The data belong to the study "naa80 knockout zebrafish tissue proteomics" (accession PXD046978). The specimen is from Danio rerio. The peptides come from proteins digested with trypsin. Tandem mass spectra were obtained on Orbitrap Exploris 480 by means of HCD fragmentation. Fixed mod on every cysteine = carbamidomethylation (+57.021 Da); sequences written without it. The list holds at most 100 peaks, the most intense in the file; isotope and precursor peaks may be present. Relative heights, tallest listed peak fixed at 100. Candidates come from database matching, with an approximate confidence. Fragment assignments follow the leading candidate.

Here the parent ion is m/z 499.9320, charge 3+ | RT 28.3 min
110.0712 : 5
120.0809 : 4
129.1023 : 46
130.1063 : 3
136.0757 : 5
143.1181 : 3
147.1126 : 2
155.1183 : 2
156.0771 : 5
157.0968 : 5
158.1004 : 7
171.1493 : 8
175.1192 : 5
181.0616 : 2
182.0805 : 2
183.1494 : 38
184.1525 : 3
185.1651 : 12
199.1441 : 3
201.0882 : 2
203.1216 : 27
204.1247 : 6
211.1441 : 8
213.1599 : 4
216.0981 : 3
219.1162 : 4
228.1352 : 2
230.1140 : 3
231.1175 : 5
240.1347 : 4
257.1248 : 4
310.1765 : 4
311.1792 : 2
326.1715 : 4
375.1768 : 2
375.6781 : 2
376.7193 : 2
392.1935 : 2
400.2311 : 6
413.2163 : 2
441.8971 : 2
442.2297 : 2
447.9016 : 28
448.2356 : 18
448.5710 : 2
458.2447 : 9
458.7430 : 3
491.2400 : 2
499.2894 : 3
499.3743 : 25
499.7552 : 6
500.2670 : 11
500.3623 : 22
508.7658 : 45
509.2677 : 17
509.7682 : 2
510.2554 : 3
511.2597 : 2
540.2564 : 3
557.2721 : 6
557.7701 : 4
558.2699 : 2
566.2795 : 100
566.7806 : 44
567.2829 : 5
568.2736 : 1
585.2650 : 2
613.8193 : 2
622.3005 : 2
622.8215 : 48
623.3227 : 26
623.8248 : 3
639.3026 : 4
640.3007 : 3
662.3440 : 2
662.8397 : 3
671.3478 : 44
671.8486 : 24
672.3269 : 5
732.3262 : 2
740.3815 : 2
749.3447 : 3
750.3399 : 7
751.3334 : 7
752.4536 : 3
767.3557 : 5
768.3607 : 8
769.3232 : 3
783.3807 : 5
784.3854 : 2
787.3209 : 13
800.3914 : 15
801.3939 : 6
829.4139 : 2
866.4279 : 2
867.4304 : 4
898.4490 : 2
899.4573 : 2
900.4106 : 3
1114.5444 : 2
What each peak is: a2 129.1023, a2 isotope 130.1063, b2 157.0968, y1 175.1192, internal PI-28 183.1494, internal PI-28 isotope 184.1525, internal PI 211.1441, internal PID 326.1715, y4 400.2311, y13^3 447.9016, y13^3 isotope 448.2356, y13^3 2nd isotope 448.5710, y9^2 458.2447, y9^2 isotope 458.7430, y10^2 508.7658, y10^2 isotope 509.2677, y10^2 2nd isotope 509.7682, y11-18^2 557.2721, y11-18^2 isotope 557.7701, y11-18^2 2nd isotope 558.2699, y11^2 566.2795, y11^2 isotope 566.7806, y11^2 2nd isotope 567.2829, y12-18^2 613.8193, y12^2 622.8215, y12^2 isotope 623.3227, y12^2 2nd isotope 623.8248, y13-17^2 662.8397, y13^2 671.3478, y13^2 isotope 671.8486, y7-17 740.3815, y9-17 898.4490, y9-17 isotope 899.4573
Rank 1: GVPIDTGTSNRPGAR (99%)
PTMs: none; Precursor mass error: +3.1 ppm; Bonds covered: 7 of 14; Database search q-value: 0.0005; Protein: Agmatinase, mitochondrial (agmat, Q08C97); Taxon: Danio rerio; Neutral mass: 1496.774 Da; Specificity: one end was not made by the enzyme; Order not fixed by the main ion series: G1-V2, G7-R11, P12-A14